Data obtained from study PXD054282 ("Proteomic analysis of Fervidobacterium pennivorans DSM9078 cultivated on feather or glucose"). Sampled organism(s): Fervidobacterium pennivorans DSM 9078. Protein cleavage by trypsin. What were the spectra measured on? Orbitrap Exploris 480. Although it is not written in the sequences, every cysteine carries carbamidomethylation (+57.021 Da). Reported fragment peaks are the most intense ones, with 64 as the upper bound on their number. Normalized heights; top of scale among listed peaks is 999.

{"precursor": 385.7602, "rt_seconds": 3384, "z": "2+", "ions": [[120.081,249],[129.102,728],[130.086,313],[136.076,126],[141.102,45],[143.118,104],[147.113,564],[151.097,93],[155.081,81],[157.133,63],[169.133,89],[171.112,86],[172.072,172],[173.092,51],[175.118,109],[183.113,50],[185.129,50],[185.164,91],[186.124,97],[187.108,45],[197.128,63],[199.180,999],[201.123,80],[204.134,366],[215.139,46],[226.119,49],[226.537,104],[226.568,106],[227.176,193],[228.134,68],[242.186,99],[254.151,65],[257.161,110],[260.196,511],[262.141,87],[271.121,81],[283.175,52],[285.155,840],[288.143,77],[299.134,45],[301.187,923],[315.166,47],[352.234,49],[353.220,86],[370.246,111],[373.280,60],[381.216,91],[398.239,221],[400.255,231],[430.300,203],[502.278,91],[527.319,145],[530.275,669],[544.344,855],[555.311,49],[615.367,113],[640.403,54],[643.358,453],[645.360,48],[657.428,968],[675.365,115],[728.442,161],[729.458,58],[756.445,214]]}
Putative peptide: ILNGLLK
Estimated confidence: near certain
Share of listed intensity explained: 52% | Backbone bonds with an ion: 6 of 6 | Measured neutral mass: 769.506 Da | Order not shown by the fragments: none
Interpreted peaks: y1-18 129.102, y1-17 130.086, y1 147.113, a2 199.180, b2 227.176, y2-18 242.186, y2 260.196, internal LNG 285.155, a4 370.246, y3 373.280, b4-17 381.216, b4 398.239, y4 430.300, y5-17 527.319, y5 544.344, y6-17 640.403, y6 657.428